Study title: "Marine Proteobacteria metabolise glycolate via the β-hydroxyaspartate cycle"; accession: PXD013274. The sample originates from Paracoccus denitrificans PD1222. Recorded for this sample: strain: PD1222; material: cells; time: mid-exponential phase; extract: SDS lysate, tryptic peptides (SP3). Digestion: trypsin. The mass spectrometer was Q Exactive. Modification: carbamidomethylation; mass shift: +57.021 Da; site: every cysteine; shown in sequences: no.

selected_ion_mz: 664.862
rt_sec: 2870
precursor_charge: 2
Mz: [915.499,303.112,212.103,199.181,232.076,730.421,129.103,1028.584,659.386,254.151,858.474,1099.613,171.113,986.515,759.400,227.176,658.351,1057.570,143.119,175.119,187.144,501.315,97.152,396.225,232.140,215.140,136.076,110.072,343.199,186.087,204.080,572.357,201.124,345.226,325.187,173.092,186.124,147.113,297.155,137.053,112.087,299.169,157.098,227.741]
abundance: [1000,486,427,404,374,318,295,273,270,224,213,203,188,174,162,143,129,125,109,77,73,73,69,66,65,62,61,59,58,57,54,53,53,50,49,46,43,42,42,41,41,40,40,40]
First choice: ATVAAGVTPDLTGR, 0.99
Intensity explained: 36%
Protein match: Alanine--tRNA ligase (alaS, A1AZL6)
Position in protein: 821-834
Organism: Paracoccus denitrificans
Assignments: 112.087 -> imm(R-NH3), 173.092 -> b2+, 175.119 -> y1+, 232.140 -> y2+, 254.151 -> b3-H2O+, 299.169 -> internal-VAAG, 325.187 -> b4-H2O+, 343.199 -> b4+, 396.225 -> b5-H2O+, 658.351 -> y6+, 759.400 -> y7+, 858.474 -> y8+, 915.499 -> y9+, 986.515 -> y10+, 1057.570 -> y11+